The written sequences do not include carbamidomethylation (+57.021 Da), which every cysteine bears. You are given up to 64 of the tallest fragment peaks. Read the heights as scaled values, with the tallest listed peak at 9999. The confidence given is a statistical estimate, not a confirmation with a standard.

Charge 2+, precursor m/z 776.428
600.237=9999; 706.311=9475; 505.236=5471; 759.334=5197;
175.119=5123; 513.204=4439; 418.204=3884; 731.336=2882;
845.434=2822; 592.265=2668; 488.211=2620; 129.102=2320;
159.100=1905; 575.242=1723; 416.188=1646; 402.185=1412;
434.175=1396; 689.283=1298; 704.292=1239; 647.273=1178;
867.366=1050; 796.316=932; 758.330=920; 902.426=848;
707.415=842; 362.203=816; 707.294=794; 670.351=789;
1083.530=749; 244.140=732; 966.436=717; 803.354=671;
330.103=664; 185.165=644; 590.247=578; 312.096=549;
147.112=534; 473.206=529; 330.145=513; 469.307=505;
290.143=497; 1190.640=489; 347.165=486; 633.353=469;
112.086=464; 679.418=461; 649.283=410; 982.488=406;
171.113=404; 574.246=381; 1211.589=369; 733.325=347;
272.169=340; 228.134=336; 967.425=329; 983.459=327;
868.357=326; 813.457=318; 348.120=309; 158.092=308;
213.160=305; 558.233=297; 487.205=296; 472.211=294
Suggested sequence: VLKQTHPDTGISQK
Match confidence: fairly confident
Formula: C67H114N20O22
Monoisotopic mass: 1550.8417 Da
Bonds covered: 8 of 13
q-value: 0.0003
Neutral mass: 1550.841 Da
Residues the ladder does not order: V1-L2, P7-D8, T9-I11, S12-Q13
Peak annotations: [(147.11, "y1"), (362.20, "y3"), (633.35, "y6"), (845.43, "y8"), (982.49, "y9"), (1083.53, "y10"), (1211.59, "y11"), (670.35, "y12^2+"), (213.16, "b2"), (469.31, "b4"), (707.42, "b6"), (1190.64, "b11"), (129.10, "y1-H2O"), (185.17, "a2"), (679.42, "a6")]

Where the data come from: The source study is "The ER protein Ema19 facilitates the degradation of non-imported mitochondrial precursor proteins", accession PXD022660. The study's record names Chlamydomonas reinhardtii and Saccharomyces cerevisiae. The sample: material: cell lysate; medium: full medium with 2% glucose; extract: GFP-Trap co-immunoprecipitation, on-bead tryptic digest. The protein sample was treated with trypsin for digestion. Measurements were performed with Q Exactive HF as the instrument. Multiply charged fragments may be listed at their singly charged m/z, since the data were charge-deconvoluted.